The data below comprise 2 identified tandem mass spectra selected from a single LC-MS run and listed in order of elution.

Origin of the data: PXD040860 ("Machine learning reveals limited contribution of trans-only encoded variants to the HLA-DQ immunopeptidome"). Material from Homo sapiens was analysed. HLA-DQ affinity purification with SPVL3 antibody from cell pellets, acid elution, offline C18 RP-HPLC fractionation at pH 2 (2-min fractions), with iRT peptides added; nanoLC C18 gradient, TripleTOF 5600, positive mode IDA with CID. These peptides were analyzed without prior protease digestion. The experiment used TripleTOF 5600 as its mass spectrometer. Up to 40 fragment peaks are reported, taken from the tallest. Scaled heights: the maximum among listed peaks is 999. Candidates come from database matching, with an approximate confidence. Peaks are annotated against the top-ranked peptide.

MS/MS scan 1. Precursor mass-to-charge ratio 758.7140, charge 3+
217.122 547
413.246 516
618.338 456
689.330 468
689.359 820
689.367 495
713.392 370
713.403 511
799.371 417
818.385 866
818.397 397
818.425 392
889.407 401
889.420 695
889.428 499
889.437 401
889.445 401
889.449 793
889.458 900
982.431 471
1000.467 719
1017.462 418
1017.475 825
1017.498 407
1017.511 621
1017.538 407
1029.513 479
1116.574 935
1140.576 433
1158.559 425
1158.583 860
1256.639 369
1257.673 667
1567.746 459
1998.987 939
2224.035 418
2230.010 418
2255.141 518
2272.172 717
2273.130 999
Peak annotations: y2 at 217.122 | b4 at 413.246 | y7 at 689.359 | b8 at 713.392 | y8 at 818.385 | y9 at 889.428 | y10-17 at 1000.467 | y10 at 1017.475 | b21^2+ at 1029.513 | y11 at 1116.574 | b12-18 at 1140.576 | b12 at 1158.583 | b13 at 1257.673 | b16-18 at 1567.746
Top hit: GKQVGSGVTTDQVQAEAKESGPT
Estimated confidence: good, 90%
Chemical formula: C93H156N28O38 | Precursor error: +2.9 ppm | Backbone bonds with an ion: 8 of 22

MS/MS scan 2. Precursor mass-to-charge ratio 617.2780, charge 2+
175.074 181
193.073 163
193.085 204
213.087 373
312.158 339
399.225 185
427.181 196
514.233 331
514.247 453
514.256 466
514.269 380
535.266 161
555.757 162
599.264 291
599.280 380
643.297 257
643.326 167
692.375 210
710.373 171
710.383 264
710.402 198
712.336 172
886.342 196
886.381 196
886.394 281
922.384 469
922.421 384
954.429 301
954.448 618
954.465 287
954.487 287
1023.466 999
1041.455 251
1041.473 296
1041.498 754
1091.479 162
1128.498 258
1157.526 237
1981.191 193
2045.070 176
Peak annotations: y2-18 at 175.074 | y2 at 193.085 | b2 at 213.087 | b3 at 312.158 | PTSI internal at 399.225 | PTSID internal at 514.247 | PTSIDE internal at 643.297 | b7-18 at 692.375 | b7 at 710.373 | y9 at 922.384 | b9 at 954.448 | b10-18 at 1023.466 | b10 at 1041.473 | b11 at 1128.498
Top hit: DPVPTSIDESSS
Estimated confidence: good, 90%
Chemical formula: C50H80N12O24 | Precursor error: +0.5 ppm | Backbone bonds with an ion: 6 of 11